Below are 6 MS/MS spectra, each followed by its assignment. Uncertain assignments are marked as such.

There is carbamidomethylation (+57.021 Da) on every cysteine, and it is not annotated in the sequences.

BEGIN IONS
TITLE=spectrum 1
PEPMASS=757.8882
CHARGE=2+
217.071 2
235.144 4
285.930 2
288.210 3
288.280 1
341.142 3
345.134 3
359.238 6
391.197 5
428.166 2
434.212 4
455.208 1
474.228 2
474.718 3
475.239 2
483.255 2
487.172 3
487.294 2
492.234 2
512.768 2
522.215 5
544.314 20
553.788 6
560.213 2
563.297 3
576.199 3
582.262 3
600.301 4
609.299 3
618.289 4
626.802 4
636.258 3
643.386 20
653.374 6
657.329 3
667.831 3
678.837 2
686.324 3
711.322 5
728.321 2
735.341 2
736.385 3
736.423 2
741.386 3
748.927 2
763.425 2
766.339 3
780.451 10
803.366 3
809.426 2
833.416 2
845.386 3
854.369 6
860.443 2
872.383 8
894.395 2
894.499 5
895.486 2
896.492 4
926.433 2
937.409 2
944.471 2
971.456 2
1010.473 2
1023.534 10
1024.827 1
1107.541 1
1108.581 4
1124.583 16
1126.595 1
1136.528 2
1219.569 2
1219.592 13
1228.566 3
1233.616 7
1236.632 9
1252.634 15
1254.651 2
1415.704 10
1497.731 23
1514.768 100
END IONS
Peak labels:
359.238,y(3) +AIR
487.294,y(4) +Q
544.314,y(5) +G
643.386,y(6) +V
780.451,y(7) +H
894.499,y(8) +N
1023.534,y(9) +E
1124.583,y(10) +T
1252.634,y(11) +Q
1415.704,y(12) +Y
391.197,b(3) +VYQ
735.341,b(6) +TEN
872.383,b(7) +H
971.456,b(8) +V
763.425,y(7)-17
1107.541,y(10)-17
553.788,y(10)-18(2+)
474.228,b(4)-18
854.369,b(7)-18
1010.473,b(9)-18
235.144,a(2)
1514.768,parent
522.215,int(YQTE)
Peptide: VYQTENHVGQAIR, probability 99%
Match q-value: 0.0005; Protein match: Aldo-keto reductase family 1, member C19 (Akr1c19, G3X9Y6); Species: Mus musculus; Residues whose order the peaks leave open: A11-R13

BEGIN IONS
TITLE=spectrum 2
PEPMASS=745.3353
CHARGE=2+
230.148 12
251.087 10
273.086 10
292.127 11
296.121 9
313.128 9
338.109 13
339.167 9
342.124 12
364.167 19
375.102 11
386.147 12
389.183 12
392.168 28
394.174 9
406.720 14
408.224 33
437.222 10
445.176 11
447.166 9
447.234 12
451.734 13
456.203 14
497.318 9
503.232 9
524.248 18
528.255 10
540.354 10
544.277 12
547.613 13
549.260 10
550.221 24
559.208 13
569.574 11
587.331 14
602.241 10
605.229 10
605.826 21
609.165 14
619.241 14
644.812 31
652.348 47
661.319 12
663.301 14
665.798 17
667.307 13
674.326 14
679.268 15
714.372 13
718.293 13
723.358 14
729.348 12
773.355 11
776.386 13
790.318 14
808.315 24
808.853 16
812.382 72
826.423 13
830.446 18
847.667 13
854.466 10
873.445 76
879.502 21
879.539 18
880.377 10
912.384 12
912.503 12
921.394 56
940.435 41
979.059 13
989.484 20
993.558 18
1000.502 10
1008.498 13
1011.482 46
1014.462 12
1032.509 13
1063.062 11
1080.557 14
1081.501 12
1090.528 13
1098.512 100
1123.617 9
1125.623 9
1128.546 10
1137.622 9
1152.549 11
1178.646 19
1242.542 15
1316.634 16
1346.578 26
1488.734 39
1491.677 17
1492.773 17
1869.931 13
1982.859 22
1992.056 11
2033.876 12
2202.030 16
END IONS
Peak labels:
408.224,y(4)
652.348,y(6) +PF
812.382,y(7) +C
940.435,y(8) +Q
1011.482,y(9) +A
1098.512,y(10) +S
392.168,b(3) +M(ox)ML
663.301,y(12)-17(2+)
251.087,a(2)
364.167,a(3)
447.166,int(SAQC)
Peptide: M(ox)MLSAQCPFGGFK, probability 70%; alternatively MM(ox)LSAQCPFGGFK, probability 30%
The peaks do not settle the modification site.
Protein match: Aldehyde dehydrogenase 1A1 (Aldh1a1, P24549); Species: Mus musculus

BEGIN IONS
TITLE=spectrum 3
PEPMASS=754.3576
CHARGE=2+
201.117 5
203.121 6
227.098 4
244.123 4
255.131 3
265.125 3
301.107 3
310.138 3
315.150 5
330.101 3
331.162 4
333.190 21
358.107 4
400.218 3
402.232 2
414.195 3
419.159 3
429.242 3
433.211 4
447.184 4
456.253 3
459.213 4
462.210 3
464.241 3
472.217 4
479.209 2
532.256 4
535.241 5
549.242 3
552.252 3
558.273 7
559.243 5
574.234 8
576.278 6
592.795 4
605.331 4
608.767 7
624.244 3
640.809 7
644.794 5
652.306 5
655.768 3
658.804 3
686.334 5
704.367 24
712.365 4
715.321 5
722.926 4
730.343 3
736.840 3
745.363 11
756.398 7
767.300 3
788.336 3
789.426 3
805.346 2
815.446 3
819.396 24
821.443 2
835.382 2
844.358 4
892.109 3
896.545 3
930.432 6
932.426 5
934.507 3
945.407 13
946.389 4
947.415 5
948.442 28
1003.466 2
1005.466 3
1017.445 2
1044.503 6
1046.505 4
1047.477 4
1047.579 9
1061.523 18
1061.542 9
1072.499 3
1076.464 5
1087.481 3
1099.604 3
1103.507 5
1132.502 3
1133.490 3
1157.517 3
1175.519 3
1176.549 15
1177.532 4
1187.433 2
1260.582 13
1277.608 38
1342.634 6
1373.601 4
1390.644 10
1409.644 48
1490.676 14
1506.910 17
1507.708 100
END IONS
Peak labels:
333.190,y(2) +WK
576.278,y(4) +NE
704.367,y(5) +K
819.396,y(6) +D
948.442,y(7) +E
1061.523,y(8) +L
1176.549,y(9) +D
1277.608,y(10) +T
447.184,b(4)
932.426,b(8)
1175.519,b(10) +NE
558.273,y(4)-18
559.243,y(4)-17
930.432,y(7)-18
1044.503,y(8)-17
1260.582,y(10)-17
1390.644,y(11)-18
1157.517,b(10)-18
203.121,a(2)
745.363,parent-18(2+)
1507.708,parent
Peptide: VMTDLEDKNEWK, probability 99%
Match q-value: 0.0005; Protein match: Vesicular integral-membrane protein VIP36 (Lman2, Q9DBH5); Species: Mus musculus; Residues whose order the peaks leave open: V1-M2, N9-E10, W11-K12

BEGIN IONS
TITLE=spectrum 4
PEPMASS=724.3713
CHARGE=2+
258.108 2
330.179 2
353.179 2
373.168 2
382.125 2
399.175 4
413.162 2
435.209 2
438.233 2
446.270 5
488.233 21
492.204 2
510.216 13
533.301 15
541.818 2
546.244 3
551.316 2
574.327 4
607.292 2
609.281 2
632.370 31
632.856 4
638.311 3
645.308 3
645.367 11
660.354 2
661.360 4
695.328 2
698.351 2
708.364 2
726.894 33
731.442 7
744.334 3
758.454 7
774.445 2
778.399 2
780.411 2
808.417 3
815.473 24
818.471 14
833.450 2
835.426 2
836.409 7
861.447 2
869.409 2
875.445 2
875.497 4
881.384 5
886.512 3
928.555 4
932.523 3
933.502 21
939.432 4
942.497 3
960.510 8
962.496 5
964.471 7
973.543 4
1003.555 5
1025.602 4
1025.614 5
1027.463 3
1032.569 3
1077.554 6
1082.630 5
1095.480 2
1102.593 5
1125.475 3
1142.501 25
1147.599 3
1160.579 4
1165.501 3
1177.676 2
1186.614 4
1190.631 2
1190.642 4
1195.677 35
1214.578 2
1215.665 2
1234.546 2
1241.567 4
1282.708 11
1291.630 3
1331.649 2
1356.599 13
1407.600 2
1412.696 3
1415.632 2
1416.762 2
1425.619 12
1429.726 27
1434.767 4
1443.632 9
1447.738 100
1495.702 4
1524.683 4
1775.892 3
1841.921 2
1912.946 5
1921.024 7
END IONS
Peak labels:
413.162,y(3) +E(na)DK
510.216,y(4) +P
609.281,y(5) +V
836.409,y(7) +NL
964.471,y(8) +Q
1077.554,y(9) +I
1190.642,y(10) +L
258.108,b(2) +EQ
1186.614,b(10)
492.204,y(4)-18
353.179,b(3)-18
708.364,b(6)-18
1447.738,parent
Peptide: EQLIQNLVPEDK, carrying a sodium ion in place of a proton (+21.982 Da) at an undetermined site, probability 40%

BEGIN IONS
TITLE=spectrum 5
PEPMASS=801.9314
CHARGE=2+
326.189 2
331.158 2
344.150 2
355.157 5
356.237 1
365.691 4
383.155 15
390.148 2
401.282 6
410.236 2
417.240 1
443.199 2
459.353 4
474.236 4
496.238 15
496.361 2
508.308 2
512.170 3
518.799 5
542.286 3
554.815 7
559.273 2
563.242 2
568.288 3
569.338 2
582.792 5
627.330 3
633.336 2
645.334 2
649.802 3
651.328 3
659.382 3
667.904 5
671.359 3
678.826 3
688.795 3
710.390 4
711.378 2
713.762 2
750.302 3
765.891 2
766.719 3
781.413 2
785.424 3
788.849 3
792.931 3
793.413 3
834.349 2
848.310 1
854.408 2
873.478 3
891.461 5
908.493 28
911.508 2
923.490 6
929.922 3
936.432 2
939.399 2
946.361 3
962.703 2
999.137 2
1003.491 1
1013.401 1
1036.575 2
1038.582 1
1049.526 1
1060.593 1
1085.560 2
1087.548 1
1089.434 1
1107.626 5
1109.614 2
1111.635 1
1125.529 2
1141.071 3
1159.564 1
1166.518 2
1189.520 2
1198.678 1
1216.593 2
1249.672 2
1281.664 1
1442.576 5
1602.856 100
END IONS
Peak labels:
401.282,y(3) +IIR
710.390,y(6) +HGD
908.493,y(8) +PT
1036.575,y(9) +K
518.799,y(9)(2+)
1107.626,y(10) +A
383.155,b(4)
496.238,b(5) +L
1087.548,b(11)
891.461,y(8)-17
355.157,a(4)
792.931,parent-18(2+)
793.413,parent-17(2+)
1602.856,parent
Peptide: DN(-nh3)GLLAKPTHGDIIR, probability 70%

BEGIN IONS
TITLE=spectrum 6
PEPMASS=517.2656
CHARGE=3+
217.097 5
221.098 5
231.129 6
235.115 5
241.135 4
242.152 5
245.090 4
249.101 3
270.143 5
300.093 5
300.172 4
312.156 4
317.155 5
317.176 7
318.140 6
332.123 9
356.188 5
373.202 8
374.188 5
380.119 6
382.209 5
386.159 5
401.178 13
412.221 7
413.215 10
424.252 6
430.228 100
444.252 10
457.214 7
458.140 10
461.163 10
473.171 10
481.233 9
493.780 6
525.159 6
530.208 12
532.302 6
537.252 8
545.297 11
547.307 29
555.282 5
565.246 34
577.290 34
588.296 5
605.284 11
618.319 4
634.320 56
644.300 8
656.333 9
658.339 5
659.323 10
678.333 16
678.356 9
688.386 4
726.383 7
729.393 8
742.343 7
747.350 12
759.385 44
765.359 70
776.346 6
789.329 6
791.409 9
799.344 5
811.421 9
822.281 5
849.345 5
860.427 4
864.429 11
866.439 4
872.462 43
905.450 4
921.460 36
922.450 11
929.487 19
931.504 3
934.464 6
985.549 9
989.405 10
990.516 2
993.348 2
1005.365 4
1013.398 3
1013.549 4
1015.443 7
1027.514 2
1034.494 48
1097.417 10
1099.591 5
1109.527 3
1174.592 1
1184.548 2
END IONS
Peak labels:
444.252,y(4)
545.297,y(5) +T
759.385,y(7) +T(-h2o)M
872.462,y(8) +L
985.549,y(9) +L
1099.591,y(10) +N
565.246,b(5)
678.333,b(6) +L
791.409,b(7) +L
658.339,y(6)-18
659.323,y(6)-17
742.343,y(7)-17
634.320,y(12)-17(2+)
249.101,b(2)-17
217.097,b(4)-18(2+)
537.252,a(5)
270.143,int(TAP)
413.215,int(GQNL)
424.252,int(NLLT(-h2o))
Peptide: HQGQNLLT(-h2o)MTTAPR, probability 30%; alternatively HQGQNLLTMT(-h2o)TAPR, probability 5%
The peaks do not settle the modification site.

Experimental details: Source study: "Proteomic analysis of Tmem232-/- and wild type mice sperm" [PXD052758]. Origin (species): Mus musculus. The study asks how loss of the transmembrane protein TMEM232 causes immotile, malformed sperm and male infertility in mice. Sperm from caudal epididymides of three Tmem232 knockout and three wild-type adult mice were compared by TMT-labelled quantitative proteomics. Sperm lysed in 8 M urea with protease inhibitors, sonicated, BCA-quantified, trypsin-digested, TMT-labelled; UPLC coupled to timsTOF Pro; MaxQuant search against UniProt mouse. Protein cleavage by trypsin. The data come from timsTOF Pro. Note that fragments of known charge are reported as if singly charged.